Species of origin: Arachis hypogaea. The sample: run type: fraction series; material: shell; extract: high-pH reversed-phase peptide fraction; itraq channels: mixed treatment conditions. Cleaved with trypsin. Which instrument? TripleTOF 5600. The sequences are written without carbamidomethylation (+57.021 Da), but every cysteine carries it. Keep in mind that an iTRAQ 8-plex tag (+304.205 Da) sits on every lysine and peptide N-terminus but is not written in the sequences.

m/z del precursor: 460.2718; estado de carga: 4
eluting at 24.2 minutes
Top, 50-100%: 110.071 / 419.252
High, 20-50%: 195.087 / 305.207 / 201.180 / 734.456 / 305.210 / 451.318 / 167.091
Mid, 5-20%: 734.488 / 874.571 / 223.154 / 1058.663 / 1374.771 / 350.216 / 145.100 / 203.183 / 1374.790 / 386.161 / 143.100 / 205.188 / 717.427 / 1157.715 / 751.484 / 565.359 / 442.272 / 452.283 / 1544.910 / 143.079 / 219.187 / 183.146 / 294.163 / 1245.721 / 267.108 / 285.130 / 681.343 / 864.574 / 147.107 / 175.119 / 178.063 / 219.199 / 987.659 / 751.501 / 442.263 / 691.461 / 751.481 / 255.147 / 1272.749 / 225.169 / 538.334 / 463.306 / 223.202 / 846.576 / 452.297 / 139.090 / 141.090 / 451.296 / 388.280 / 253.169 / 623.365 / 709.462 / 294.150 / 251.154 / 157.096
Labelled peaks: 175.119 (y1 +R); 751.501 (y6); 864.574 (y7 +I); 1058.663 (y9 +GH); 1157.715 (y10 +V); 1272.749 (y11 +D); 419.252 (b1 +N); 681.343 (b3 +FD); 255.147 (y2-NH3); 734.456 (y6-NH3); 538.334 (a2); 110.071 (imm. H); 305.210 (whole tag)
ID: NFDVGHIPLRLPR
Confidence: 0.99
Modifications: only the fixed ones; Chemical formula: C77[13C]7H136N25[15N]O20; Precursor error: -2.6 ppm; Bonds covered: 7 of 12; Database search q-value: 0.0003; Neutral mass: 1837.058 Da